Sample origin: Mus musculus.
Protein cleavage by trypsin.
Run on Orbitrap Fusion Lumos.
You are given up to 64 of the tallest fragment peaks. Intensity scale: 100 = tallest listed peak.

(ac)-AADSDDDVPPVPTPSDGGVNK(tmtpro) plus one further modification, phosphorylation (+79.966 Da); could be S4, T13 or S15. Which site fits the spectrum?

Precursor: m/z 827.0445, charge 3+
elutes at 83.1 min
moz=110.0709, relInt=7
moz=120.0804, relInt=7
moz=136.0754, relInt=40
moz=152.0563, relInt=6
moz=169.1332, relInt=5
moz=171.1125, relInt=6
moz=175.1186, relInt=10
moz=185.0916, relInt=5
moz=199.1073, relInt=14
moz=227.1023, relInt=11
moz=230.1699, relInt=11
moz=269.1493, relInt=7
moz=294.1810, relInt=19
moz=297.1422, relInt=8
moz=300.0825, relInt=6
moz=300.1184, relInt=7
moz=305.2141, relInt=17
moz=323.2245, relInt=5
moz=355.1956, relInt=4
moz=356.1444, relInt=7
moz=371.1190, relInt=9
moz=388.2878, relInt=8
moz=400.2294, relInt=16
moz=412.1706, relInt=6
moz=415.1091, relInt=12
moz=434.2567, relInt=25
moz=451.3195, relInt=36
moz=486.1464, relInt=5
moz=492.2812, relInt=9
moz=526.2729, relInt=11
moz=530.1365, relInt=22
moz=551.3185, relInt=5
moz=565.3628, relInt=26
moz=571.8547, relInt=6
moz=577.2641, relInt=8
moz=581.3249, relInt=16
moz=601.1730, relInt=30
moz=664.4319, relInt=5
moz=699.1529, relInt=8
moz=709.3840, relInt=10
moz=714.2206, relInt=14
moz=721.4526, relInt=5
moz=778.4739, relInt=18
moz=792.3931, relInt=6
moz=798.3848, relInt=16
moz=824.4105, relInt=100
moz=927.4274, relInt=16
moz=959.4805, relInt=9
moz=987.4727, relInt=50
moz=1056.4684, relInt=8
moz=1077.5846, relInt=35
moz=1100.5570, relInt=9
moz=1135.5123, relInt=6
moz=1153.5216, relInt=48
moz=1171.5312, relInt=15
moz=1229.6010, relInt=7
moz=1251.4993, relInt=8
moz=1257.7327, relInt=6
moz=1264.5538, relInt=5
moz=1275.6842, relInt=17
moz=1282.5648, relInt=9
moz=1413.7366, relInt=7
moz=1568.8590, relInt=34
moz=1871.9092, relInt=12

The site of modification is S4; the peptide is (ac)-AADS(ph)DDDVPPVPTPSDGGVNK(tmtpro). Agreement with y10+ at 1275.6842 and y13+ at 1568.8590 is found for S4 but not for T13. The observation of y8+ at 1077.5846, y10+ at 1275.6842 and y13+ at 1568.8590 is consistent with S4 and inconsistent with S15.

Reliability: 0.95
Annotation: {"y1+": 451.3195, "y8+": 1077.5846, "y13+": 1568.8590, "y2+": 565.3628, "internal-VPP": 294.1810, "y5+": 778.4739, "y10+": 1275.6842, "intact tag": 305.2141, "b7-H3PO4+": 714.2206, "internal-PPVPT": 492.2812, "b3+": 300.1184, "b2+": 185.0916, "y3+": 664.4319, "y4+": 721.4526}